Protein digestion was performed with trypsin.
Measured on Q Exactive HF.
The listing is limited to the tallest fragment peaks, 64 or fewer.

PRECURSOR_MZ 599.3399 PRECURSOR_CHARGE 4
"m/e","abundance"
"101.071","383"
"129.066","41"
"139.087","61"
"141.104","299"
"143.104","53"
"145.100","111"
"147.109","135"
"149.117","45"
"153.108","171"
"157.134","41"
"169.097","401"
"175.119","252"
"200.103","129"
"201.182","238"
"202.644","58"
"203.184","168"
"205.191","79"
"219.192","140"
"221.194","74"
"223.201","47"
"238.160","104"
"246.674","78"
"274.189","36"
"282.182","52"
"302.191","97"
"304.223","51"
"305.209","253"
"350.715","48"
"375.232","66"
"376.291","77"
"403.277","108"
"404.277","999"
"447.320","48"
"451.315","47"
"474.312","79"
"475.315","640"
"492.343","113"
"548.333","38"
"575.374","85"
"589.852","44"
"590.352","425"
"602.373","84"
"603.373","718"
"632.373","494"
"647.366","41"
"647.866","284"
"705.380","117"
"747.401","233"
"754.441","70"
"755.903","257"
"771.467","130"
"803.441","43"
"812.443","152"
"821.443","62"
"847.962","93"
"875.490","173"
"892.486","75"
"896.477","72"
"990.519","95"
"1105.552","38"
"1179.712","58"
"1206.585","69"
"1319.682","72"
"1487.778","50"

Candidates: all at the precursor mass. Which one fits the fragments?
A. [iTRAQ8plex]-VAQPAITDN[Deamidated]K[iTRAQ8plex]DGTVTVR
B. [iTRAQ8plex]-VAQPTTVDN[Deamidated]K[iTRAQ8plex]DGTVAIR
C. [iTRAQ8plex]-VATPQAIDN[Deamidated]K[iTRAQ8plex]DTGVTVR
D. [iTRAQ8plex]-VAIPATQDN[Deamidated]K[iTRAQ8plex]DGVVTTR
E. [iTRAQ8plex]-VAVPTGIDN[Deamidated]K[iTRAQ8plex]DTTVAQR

Choice A ([iTRAQ8plex]-VAQPAITDN[Deamidated]K[iTRAQ8plex]DGTVTVR). Ion matches (b and y): 18 for A, 6 for B, 12 for C, 9 for D and 3 for E.

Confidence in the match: 99%
Annotated peaks: y1 = 175.12; y2 = 274.19; y3 = 375.23; y4 = 474.31; y6 = 632.37; y7 = 747.40; y8 = 1179.71; y8²⁺ = 590.35; y9²⁺ = 647.87; y10²⁺ = 705.38; y11²⁺ = 755.90; y12²⁺ = 812.44; y13²⁺ = 847.96; y14²⁺ = 896.48; b1 = 404.28; b2 = 475.32; b3 = 603.37; b5 = 771.47; y12-H2O²⁺ = 803.44; b5-NH3 = 754.44; a1 = 376.29; a2 = 447.32; a3 = 575.37; PA-CO internal = 141.10; PA internal = 169.10; AQ internal = 200.10; PAI internal = 282.18; N[Deamidated]K[iTRAQ8plex] internal = 548.33; imm(Q) = 101.07